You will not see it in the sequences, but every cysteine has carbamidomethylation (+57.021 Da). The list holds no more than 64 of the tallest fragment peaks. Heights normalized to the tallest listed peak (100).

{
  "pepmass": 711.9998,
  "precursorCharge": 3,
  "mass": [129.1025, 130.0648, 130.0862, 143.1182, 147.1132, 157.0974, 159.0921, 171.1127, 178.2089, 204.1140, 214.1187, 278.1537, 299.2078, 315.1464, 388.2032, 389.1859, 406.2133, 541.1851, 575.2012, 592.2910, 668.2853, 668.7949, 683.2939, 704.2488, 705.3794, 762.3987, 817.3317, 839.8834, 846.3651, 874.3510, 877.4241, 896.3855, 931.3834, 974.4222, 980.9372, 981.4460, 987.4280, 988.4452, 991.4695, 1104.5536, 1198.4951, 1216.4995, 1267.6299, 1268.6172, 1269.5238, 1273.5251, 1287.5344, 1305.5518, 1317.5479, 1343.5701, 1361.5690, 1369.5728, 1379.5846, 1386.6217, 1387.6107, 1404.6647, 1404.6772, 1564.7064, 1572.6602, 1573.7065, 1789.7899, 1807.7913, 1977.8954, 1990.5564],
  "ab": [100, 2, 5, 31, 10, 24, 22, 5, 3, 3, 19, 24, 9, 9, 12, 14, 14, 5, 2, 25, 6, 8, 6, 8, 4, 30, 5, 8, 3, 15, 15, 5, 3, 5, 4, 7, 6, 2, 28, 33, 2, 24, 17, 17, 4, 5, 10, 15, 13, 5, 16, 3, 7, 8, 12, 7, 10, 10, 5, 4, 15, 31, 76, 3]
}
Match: GVGIENCHYLNDGLWQMK
Confidence: 0.99
Other contenders: -
Modifications: only the fixed ones | Precursor error: +0.2 ppm | Matched intensity: 69% | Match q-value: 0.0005
Peaks accounted for: 129.1025 a2, 130.0862 y1-NH3, 143.1182 internal GI-CO, 147.1132 y1, 157.0974 b2, 159.0921 immonium W, 171.1127 internal GI, 214.1187 b3, 278.1537 y2, 315.1464 internal WQ, 388.2032 y3-H2O, 389.1859 y3-NH3, 406.2133 y3, 541.1851 internal ENCH, 575.2012 internal NCHY, 592.2910 y4, 705.3794 y5, 762.3987 y6, 839.8834 y13(2+), 877.4241 y7, 980.9372 y16-NH3(2+), 981.4460 y16-NH3(2+)+i, 991.4695 y8, 1104.5536 y9, 1404.6772 y11, 1564.7064 y12, 1789.7899 y14-H2O, 1807.7913 y14, 1977.8954 y16

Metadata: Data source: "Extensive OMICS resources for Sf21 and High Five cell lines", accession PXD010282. The study's record names Spodoptera frugiperda and Trichoplusia ni. Experimental condition: strain: High Five; material: cells; extract: tryptic peptides, high pH reversed-phase prefractionated; method: MaxQuant Andromeda peak list, HCD FTMS. The proteins underwent trypsin digestion. These are deconvoluted peaks, so an ion of higher charge, the precursor included, can appear at its 1+ m/z.